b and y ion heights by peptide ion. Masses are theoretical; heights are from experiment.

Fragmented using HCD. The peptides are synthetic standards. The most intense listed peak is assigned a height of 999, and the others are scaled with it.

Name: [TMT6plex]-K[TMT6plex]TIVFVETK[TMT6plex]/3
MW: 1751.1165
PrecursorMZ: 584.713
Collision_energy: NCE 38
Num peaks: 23
294.218 100 b1++
344.742 440 b2++
376.276 260 y1
401.284 999 b3++
450.818 969 b4++
477.323 450 y2
524.352 809 b5++
573.886 300 b6++
587.428 50 b1
606.366 549 y3
638.407 200 b7++
688.476 50 b2
688.931 50 b8++
705.434 290 y4
801.560 70 b3
852.503 300 y5
900.628 80 b4
951.571 150 y6
1047.697 60 b5
1064.655 20 y7
1146.765 30 b6
1165.703 30 y8
1275.808 30 b7

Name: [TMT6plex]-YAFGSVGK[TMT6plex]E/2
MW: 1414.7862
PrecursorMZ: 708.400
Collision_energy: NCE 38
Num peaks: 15
393.234 999 b1
464.271 899 b2
505.318 220 y2
562.340 749 y3
611.339 410 b3
634.874 140 b8++
661.408 240 y4
668.361 260 b4
748.440 220 y5
755.393 420 b5
805.462 579 y6
854.461 210 b6
911.482 100 b7
952.530 420 y7
1023.567 400 y8

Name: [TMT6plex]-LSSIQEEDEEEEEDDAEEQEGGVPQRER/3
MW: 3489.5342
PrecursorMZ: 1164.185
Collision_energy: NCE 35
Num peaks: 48
175.119 190 y1
304.162 50 y2
343.191 90 y5++
343.254 150 b1
392.725 30 y6++
421.236 30 y7++
430.286 80 b2
449.746 320 y8++
460.263 20 y3
514.268 30 y9++
517.318 150 b3
578.297 200 y10++
630.402 170 b4
642.818 180 y11++
685.374 90 y5
707.339 40 y12++
742.858 999 y13++
758.461 170 b5
800.372 609 y14++
857.885 110 y15++
887.504 140 b6
898.485 70 y8
922.406 100 y16++
986.928 110 y17++
1016.546 140 b7
1027.528 10 y9
1051.449 100 y18++
1115.970 90 y19++
1131.573 280 b8
1155.587 30 y10
1180.491 310 y20++
1238.005 80 y21++
1260.616 120 b9
1284.629 20 y11
1302.526 70 y22++
1367.047 60 y23++
1389.658 100 b10
1484.709 60 y13
1487.619 20 y25++
1518.701 70 b11
1531.135 40 y26++
1574.651 120 y27++
1594.197 10 b26++
1599.736 30 y14
1647.744 40 b12
1658.719 70 b27++
1776.786 20 b13
1891.813 50 b14

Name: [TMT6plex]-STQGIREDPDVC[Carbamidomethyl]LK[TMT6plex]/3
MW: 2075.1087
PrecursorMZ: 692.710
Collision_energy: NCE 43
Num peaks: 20
317.202 200 b1
376.276 599 y1
418.250 140 b2
436.761 190 b6++
489.360 300 y2
501.283 110 b7++
546.308 210 b3
558.796 999 b8++
603.330 569 b4
607.322 20 b9++
649.390 280 y3
664.836 260 b10++
716.414 190 b5
748.459 220 y4
794.385 20 b12++
863.486 60 y5
960.539 340 y6
1075.566 20 y7
1116.585 70 b8
1328.664 30 b10

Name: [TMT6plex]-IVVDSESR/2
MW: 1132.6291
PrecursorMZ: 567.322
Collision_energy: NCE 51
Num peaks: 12
175.119 829 y1
262.151 999 y2
343.254 799 b1
391.194 40 y3
442.323 619 b2
478.226 559 y4
541.391 170 b3
593.253 50 y5
656.418 440 b4
692.321 30 y6
743.450 50 b5
791.389 40 y7

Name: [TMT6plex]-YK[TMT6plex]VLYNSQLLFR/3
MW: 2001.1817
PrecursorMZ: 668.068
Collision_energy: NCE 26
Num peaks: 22
175.119 460 y1
322.187 60 y2
375.749 300 b2++
393.234 90 b1
425.284 500 b3++
435.271 70 y3
481.826 999 b4++
548.355 80 y4
563.357 470 b5++
620.379 270 b6++
663.895 190 b7++
676.414 50 y5
727.924 440 b8++
763.446 160 y6
784.466 729 b9++
805.485 210 y11++
841.008 659 b10++
877.489 300 y7
914.542 290 b11++
1040.552 500 y8
1153.636 210 y9
1252.705 90 y10

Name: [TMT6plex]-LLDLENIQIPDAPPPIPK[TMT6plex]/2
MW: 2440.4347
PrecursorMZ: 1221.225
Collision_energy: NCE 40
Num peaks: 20
343.254 150 b1
376.276 70 y1
456.338 100 b2
473.328 999 y2
571.365 460 b3
586.413 20 y3
683.465 150 y4
684.449 160 b4
780.518 310 y5
813.492 250 b5
877.571 280 y6
927.535 500 b6
948.608 50 y7
1040.619 280 b7
1160.688 50 y9
1168.677 420 b8
1273.772 10 y10
1281.762 160 b9
1493.841 30 b11
1564.878 10 b12

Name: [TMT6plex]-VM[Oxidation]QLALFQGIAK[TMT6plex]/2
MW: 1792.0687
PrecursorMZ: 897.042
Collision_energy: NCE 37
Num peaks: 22
329.239 929 b1
376.276 989 y1
447.313 999 y2
476.274 200 b2
560.397 200 y3
604.333 260 b3
617.418 799 y4
717.417 250 b4
745.477 450 y5
788.454 330 b5
892.545 629 y6
901.538 240 b6
1005.629 380 y7
1048.606 100 b7
1076.667 430 y8
1176.665 60 b8
1189.751 170 y9
1233.686 70 b9
1317.809 90 y10
1346.770 40 b10
1417.807 20 b11
1464.845 20 y11

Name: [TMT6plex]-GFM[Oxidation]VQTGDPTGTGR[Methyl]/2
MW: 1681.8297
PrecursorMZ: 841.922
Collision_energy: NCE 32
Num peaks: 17
189.135 30 y1
246.156 20 y2
287.192 30 b1
404.225 20 y4
434.260 50 b2
581.295 40 b3
602.326 999 y6
680.364 30 b4
774.374 40 y8
808.422 30 b5
875.422 40 y9
909.470 10 b6
1003.480 40 y10
1081.519 320 b8
1102.549 30 y11
1249.584 10 y12
1494.710 10 b13

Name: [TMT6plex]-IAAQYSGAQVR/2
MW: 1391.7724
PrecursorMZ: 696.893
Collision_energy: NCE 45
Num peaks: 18
175.119 999 y1
274.187 190 y2
343.254 699 b1
402.246 60 y3
414.291 579 b2
473.283 80 y4
485.328 529 b3
530.305 130 y5
613.387 709 b4
617.337 100 y6
776.450 120 b5
780.400 130 y7
863.482 90 b6
908.458 70 y8
920.504 160 b7
979.496 120 y9
991.541 70 b8
1050.533 190 y10

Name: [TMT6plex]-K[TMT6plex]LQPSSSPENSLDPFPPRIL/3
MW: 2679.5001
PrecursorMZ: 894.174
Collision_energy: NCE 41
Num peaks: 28
294.218 80 b1++
350.760 110 b2++
401.287 60 y3
414.789 320 b3++
463.315 30 b4++
498.340 60 y4
506.831 140 b5++
550.347 130 b6++
587.428 200 b1
593.863 120 b7++
595.393 230 y5
700.512 90 b2
706.911 60 b9++
742.461 40 y6
763.933 30 b10++
807.449 10 b11++
828.571 180 b3
839.514 999 y7
921.504 20 b13++
954.541 20 y8
1012.656 30 b5
1067.625 20 y9
1099.688 20 b6
1154.657 30 y10
1186.720 30 b7
1268.700 20 y11
1397.742 10 y12
1494.795 20 y13

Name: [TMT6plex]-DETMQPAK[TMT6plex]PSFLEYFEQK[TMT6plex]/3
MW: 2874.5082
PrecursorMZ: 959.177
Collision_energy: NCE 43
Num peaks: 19
345.197 709 b1
376.276 609 y1
474.240 609 b2
504.334 509 y2
575.287 829 b3
633.377 270 y3
680.371 450 b8++
706.328 669 b4
772.413 70 b10++
780.445 260 y4
834.386 999 b5
931.439 80 b6
943.509 240 y5
1002.476 220 b7
1021.572 80 y13++
1072.551 80 y6
1185.635 70 y7
1359.734 40 b8
1516.788 140 y10

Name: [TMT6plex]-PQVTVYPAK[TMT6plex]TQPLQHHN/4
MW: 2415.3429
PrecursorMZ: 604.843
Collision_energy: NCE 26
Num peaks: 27
133.061 20 y1
270.120 70 y2
373.191 80 y6++
407.179 50 y3
455.282 100 b2
500.614 280 y11+++
535.237 30 y4
554.350 130 b3
554.969 170 y12+++
587.991 10 y13+++
648.321 10 y5
655.398 210 b4
666.373 50 y9++
697.383 10 y16+++
701.891 60 y10++
721.942 30 b9++
745.374 290 y6
750.418 999 y11++
754.466 569 b5
762.104 10 b16+++
772.466 30 b10++
831.949 170 y12++
836.495 40 b11++
881.484 50 y13++
917.529 120 b6
932.007 20 y14++
974.480 10 y8